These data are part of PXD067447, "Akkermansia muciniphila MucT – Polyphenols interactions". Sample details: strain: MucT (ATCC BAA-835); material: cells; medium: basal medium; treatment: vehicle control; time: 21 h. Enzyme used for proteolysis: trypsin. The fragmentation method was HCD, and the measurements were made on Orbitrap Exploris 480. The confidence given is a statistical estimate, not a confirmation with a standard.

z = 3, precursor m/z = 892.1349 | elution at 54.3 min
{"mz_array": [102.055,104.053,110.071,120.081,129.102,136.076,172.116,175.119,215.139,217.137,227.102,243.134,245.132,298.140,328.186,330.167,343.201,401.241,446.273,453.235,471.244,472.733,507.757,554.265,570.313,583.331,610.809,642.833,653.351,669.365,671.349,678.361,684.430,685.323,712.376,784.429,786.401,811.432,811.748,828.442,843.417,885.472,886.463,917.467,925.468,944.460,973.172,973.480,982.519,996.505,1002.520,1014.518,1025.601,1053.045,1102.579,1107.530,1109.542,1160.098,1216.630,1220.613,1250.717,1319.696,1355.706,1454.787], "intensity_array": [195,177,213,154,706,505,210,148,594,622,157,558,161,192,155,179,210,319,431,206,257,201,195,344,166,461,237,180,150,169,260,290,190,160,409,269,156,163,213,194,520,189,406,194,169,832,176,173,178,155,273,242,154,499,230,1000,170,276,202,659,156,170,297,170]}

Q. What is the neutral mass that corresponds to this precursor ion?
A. In daltons, 2673.383, from (m/z − 1.00728) × 3.

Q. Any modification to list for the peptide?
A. None to report.

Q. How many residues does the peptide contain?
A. Residues: 24.

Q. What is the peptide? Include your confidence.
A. ELLDVTLGKAEDAVLYTMEHGITR
Confidence in the match: confident
Not ruled out: none close

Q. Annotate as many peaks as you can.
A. y1 +R at 175.119, y4 +GIT at 446.273, y5 +H at 583.331, y6 +E at 712.376, y7 +M at 843.417, y8 +T at 944.460, y8^2+ at 472.733, y9 +Y at 1107.530, y9^2+ at 554.265, y10 +L at 1220.613, y10^2+ at 610.809, y11 +V at 1319.696, y16^2+ at 917.467, y18^2+ +LG at 1002.520, y19^2+ +T at 1053.045, y20^2+ +V at 1102.579, y21^2+ +D at 1160.098, y22^2+ +L at 1216.630, b2 +EL at 243.134, b4 +LD at 471.244, b5 +V at 570.313, b6 +T at 671.349, b12^2+ at 642.833, b13 +A at 1355.706, b13^2+ at 678.361, b14 +V at 1454.787, b15^2+ +L at 784.429, b4-H2O at 453.235, b6-H2O at 653.351, b18-NH3^2+ at 973.480, a1 at 102.055, a2 at 215.139, parent-NH3^3+ at 886.463, int LDV at 328.186, Imm-M at 104.053, Imm-H at 110.071, Imm-Y at 136.076

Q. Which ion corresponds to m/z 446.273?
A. Peak at m/z 446.273, assigned y4: the last 4 residues (GITR), charge 1+.

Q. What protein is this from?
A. Peptidyl-tRNA hydrolase (pth, B2UPQ2), residues 157 to 180.